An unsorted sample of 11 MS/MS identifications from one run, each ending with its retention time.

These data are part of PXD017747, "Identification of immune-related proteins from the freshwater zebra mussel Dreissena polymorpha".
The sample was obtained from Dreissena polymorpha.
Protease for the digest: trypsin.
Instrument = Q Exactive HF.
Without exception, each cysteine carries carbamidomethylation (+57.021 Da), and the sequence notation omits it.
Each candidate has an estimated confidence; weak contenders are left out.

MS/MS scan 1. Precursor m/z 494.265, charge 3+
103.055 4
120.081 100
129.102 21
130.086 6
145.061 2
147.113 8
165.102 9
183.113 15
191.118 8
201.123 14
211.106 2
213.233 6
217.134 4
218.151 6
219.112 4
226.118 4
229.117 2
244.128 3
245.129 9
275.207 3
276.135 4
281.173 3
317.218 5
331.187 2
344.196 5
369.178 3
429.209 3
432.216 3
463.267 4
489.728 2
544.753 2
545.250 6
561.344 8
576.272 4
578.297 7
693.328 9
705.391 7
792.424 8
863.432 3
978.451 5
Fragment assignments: 147.113 (y1 +K), 218.151 (y2 +A), 317.218 (y3 +V), 561.344 (y5 +PF), 281.173 (y5^2+), 705.391 (y7 +GS), 792.424 (y8 +S), 219.112 (b2 +FA), 576.272 (b5 +DKN), 129.102 (y1-H2O), 130.086 (y1-NH3), 201.123 (y2-NH3), 344.196 (y7-H2O^2+), 191.118 (a2), 145.061 (internal SG), 217.134 (internal PF-CO), 244.128 (internal DK), 245.129 (internal PF), 429.209 (internal ADKN), 120.081 (imm(F))
Peptide candidates: {"FADKNISGSPFVAK": "99%"}
Elution time: 44.5 minutes

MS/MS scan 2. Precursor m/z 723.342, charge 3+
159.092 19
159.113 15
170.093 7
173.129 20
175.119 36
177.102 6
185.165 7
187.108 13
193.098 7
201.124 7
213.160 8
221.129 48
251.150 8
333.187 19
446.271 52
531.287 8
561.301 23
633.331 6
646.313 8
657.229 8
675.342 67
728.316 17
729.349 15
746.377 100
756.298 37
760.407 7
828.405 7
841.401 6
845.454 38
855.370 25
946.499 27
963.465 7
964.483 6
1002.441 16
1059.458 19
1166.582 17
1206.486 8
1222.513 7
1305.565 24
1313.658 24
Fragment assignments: 175.119 (y1 +R), 333.187 (y3 +SA), 446.271 (y4 +L), 561.301 (y5 +D), 675.342 (y6 +N), 746.377 (y7 +A), 845.454 (y8 +V), 946.499 (y9 +T), 1166.582 (y11 +GY), 1313.658 (y12 +F), 187.108 (b2 +VS), 756.298 (b7), 855.370 (b8 +V), 1002.441 (b9 +F), 1059.458 (b10 +G), 1222.513 (b11 +Y), 729.349 (y7-NH3), 1305.565 (b12-H2O), 159.113 (a2), 173.129 (internal TV-CO), 201.124 (internal TV)
Peptide candidates: {"VSDAMDHVFGYTVANDLSAR": "99%"}
Elution time: 72.0 minutes

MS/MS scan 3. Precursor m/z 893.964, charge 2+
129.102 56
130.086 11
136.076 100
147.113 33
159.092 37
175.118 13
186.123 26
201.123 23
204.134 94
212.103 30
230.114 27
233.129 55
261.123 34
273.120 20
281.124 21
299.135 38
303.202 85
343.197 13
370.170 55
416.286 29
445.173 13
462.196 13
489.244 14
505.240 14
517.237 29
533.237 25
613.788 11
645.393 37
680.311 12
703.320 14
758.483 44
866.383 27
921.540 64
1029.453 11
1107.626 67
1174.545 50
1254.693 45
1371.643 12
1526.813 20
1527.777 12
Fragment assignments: 147.113 (y1 +K), 204.134 (y2 +G), 303.202 (y3 +V), 416.286 (y4 +I), 645.393 (y6 +TQ), 758.483 (y7 +L), 921.540 (y8 +Y), 1107.626 (y9 +W), 1254.693 (y10 +F), 1526.813 (y13 +SNA), 261.123 (b2 +YP), 462.196 (b4 +SN), 533.237 (b5 +A), 680.311 (b6 +F), 866.383 (b7 +W), 1029.453 (b8 +Y), 1371.643 (b11 +LTQ), 129.102 (y1-H2O), 130.086 (y1-NH3), 186.123 (y2-H2O), 445.173 (b4-NH3), 233.129 (a2), 505.240 (a5), 212.103 (internal TQ-H2O), 230.114 (internal TQ), 273.120 (internal SNA), 281.124 (internal PSN-H2O), 299.135 (internal PSN), 343.197 (internal LTQ), 370.170 (internal PSNA), 517.237 (internal PSNAF), 703.320 (internal PSNAFW), 136.076 (imm(Y)), 159.092 (imm(W))
Peptide candidates: {"YPSNAFWYLTQIVGK": "99%"}
Elution time: 86.9 minutes

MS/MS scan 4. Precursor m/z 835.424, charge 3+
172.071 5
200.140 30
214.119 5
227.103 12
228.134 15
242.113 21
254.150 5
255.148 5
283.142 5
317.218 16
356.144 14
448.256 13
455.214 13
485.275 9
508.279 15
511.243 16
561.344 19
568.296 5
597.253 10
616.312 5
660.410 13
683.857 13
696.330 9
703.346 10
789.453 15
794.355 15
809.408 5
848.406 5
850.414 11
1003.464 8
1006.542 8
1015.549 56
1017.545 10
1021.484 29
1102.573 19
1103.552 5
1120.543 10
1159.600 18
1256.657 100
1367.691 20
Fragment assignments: 317.218 (y3 +GLK), 448.256 (y4 +M), 561.344 (y5 +L), 660.410 (y6 +V), 789.453 (y7 +E), 1015.549 (y9 +PE), 508.279 (y9^2+), 1102.573 (y10 +S), 1159.600 (y11 +G), 1256.657 (y12 +P), 228.134 (b2 +NL), 485.275 (b4 +KE), 616.312 (b5 +M), 703.346 (b6 +S), 850.414 (b7 +F), 1021.484 (b9 +NG), 511.243 (b9^2+), 1120.543 (b10 +V), 1367.691 (y13-NH3), 683.857 (y13-H2O^2+), 1003.464 (b9-H2O), 200.140 (a2), 172.071 (internal NG), 227.103 (internal PE), 242.113 (internal PGS), 283.142 (internal QPG), 356.144 (internal PEE), 455.214 (internal PEEV), 568.296 (internal PEEVL), 597.253 (internal PGSPEE)
Peptide candidates: {"NLKEMSFNGVQPGSPEEVLMGLK": "99%"}
Elution time: 77.4 minutes

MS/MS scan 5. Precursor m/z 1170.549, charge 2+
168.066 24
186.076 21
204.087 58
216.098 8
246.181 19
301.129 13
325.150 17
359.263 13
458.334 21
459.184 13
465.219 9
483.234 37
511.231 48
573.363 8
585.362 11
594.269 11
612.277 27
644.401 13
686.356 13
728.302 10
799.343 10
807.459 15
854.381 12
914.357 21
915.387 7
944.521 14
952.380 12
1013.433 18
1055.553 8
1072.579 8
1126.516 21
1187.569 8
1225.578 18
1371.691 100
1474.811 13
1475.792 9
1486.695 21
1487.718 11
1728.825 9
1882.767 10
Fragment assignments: 246.181 (y2 +VK), 359.263 (y3 +L), 458.334 (y4 +V), 573.363 (y5 +D), 644.401 (y6 +A), 807.459 (y7 +Y), 944.521 (y8 +H), 1072.579 (y9 +Q), 1371.691 (y12 +PSD), 686.356 (y12^2+), 1486.695 (y13 +D), 1728.825 (y15 +NQ), 325.150 (b4), 511.231 (b5 +W), 612.277 (b6 +T), 854.381 (b8 +NQ), 1882.767 (b17), 1055.553 (y9-NH3), 594.269 (b6-H2O), 952.380 (b9-NH3), 483.234 (a5), 216.098 (internal TN), 301.129 (internal HY), 459.184 (internal TNQD), 728.302 (internal PSDQHY)
Peptide candidates: {"[Gln->pyro-Glu]-QVGGWTNQDPSDQHYADVLVK": "99%"}
Elution time: 74.7 minutes

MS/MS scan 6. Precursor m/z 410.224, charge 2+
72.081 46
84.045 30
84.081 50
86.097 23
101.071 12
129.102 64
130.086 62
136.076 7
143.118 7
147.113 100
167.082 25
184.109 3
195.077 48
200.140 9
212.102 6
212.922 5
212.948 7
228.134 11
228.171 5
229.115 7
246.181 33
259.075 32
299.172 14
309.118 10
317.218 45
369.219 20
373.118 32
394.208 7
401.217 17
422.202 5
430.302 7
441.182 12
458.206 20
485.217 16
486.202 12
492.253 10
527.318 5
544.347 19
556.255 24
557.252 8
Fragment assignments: 147.113 (y1 +K), 246.181 (y2 +V), 317.218 (y3 +A), 430.302 (y4 +I), 544.347 (y5 +N), 129.102 (y1-H2O), 130.086 (y1-NH3), 228.171 (y2-H2O), 527.318 (y5-NH3), 212.102 (b2-CH4SO), 259.075 (b2-NH3), 373.118 (b3-NH3), 485.217 (b4-H2O), 486.202 (b4-NH3), 556.255 (b5-H2O), 101.071 (a1), 401.217 (prec-H2O^2+), 200.140 (internal NI-CO), 228.134 (internal NI), 299.172 (internal NIA), 72.081 (imm(V)), 84.045 (imm(Q-NH3)), 84.081 (imm(K-NH3)), 86.097 (imm(L/I))
Peptide candidates: {"QM[Oxidation]NIAVK": "99%"}
Elution time: 19.2 minutes

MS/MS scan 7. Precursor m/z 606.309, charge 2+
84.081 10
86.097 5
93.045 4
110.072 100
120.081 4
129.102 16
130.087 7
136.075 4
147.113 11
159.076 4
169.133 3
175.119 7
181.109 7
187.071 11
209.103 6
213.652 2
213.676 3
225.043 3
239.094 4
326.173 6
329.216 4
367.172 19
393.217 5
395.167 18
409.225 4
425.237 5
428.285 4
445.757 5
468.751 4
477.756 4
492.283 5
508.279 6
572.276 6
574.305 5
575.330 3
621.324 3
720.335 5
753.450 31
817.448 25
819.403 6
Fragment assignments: 147.113 (y1 +K), 393.217 (y3 +M[Oxidation]V), 492.283 (y4 +V), 621.324 (y5 +E), 817.448 (y7 +PV), 409.225 (y7^2+), 477.756 (y8^2+ +H), 187.071 (b2 +DA), 395.167 (b4 +AH), 720.335 (b7 +PVE), 819.403 (b8 +V), 129.102 (y1-H2O), 130.087 (y1-NH3), 329.216 (y3-CH4SO), 428.285 (y4-CH4SO), 753.450 (y7-CH4SO), 445.757 (y8-CH4SO^2+), 468.751 (y8-H2O^2+), 159.076 (a2), 367.172 (a4), 574.305 (prec-CH4SO^2+), 181.109 (internal AH-CO), 209.103 (internal AH), 326.173 (internal PVE), 425.237 (internal PVEV), 572.276 (internal PVEVM[Oxidation]), 84.081 (imm(K-NH3)), 110.072 (imm(H))
Peptide candidates: {"DAAHPVEVM[Oxidation]VK": "99%"}
Elution time: 31.0 minutes

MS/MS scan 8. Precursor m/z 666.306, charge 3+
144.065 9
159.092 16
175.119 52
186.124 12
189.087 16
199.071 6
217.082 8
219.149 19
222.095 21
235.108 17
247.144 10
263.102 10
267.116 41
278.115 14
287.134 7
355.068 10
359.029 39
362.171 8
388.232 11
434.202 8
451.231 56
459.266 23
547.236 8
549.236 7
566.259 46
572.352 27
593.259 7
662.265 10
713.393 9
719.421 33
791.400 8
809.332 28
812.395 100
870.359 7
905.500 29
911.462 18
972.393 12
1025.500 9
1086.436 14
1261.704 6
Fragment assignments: 175.119 (y1 +R), 451.231 (y3 +FE), 566.259 (y4 +D), 812.395 (y6 +FV), 911.462 (y7 +V), 1025.500 (y8 +N), 217.082 (b2 +DT), 547.236 (b5 +SKD), 662.265 (b6 +D), 809.332 (b7 +F), 972.393 (b8 +Y), 1086.436 (b9 +N), 593.259 (b10^2+ +V), 287.134 (y2-NH3), 434.202 (y3-NH3), 549.236 (y4-NH3), 199.071 (b2-H2O), 189.087 (a2), 219.149 (internal VF-CO), 235.108 (internal DF-CO), 247.144 (internal VF), 263.102 (internal DF), 278.115 (internal YN), 362.171 (internal FVD)
Peptide candidates: {"DTSKDDFYNVFVDFER": "90%"}
Elution time: 82.4 minutes

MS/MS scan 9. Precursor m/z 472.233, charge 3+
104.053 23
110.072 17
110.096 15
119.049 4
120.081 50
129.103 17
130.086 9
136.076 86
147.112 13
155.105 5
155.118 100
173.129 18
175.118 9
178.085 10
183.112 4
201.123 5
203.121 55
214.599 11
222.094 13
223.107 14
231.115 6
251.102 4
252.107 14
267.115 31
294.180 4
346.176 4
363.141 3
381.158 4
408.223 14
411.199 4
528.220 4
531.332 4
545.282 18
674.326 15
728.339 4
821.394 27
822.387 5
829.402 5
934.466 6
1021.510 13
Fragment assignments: 147.112 (y1 +K), 294.180 (y2 +F), 408.223 (y3 +N), 545.282 (y4 +H), 674.326 (y5 +E), 821.394 (y6 +F), 411.199 (y6^2+), 934.466 (y7 +L), 1021.510 (y8 +S), 231.115 (b2 +VM), 129.103 (y1-H2O), 130.086 (y1-NH3), 203.121 (a2), 173.129 (internal SL-CO), 183.112 (internal SL-H2O), 201.123 (internal SL), 223.107 (internal YS-CO), 251.102 (internal YS), 252.107 (internal HN), 528.220 (internal FEHN), 104.053 (imm(M)), 110.072 (imm(H)), 120.081 (imm(F)), 136.076 (imm(Y))
Peptide candidates: {"VMYSLFEHNFK": "99%"}
Elution time: 61.3 minutes

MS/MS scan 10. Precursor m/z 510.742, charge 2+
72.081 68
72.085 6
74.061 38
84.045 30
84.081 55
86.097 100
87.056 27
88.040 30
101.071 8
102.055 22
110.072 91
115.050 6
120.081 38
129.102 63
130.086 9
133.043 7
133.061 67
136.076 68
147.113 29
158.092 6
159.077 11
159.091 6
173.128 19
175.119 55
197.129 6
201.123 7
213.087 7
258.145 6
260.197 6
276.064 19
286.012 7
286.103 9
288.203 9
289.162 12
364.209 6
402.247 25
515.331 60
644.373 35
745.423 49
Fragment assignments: 175.119 (y1 +R), 289.162 (y2 +N), 402.247 (y3 +L), 515.331 (y4 +L), 644.373 (y5 +E), 745.423 (y6 +T), 276.064 (b2 +DC), 158.092 (y1-NH3), 364.209 (y6-H2O^2+), 88.040 (a1), 74.061 (imm(T)), 84.045 (imm(E-H2O)), 86.097 (imm(L/I)), 87.056 (imm(N)), 102.055 (imm(E)), 133.043 (imm(C(cam)))
Peptide candidates: {"DCTELLNR": "99%"}
Elution time: 42.2 minutes

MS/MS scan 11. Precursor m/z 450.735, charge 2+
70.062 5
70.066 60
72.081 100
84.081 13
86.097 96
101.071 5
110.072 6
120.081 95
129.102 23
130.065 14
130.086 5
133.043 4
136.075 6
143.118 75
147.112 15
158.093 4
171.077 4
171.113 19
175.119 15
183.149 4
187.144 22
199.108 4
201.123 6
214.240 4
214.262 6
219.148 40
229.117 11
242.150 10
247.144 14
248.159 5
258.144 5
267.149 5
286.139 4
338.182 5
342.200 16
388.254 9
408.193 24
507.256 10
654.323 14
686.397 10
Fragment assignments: 147.112 (y1 +K), 248.159 (y2 +T), 408.193 (y3 +C), 507.256 (y4 +V), 654.323 (y5 +F), 247.144 (b2 +VF), 129.102 (y1-H2O), 130.086 (y1-NH3), 219.148 (a2), 72.081 (imm(V)), 84.081 (imm(K-NH3)), 120.081 (imm(F)), 133.043 (imm(C(cam)))
Peptide candidates: {"VFFVCTK": "99%"}
Elution time: 52.4 minutes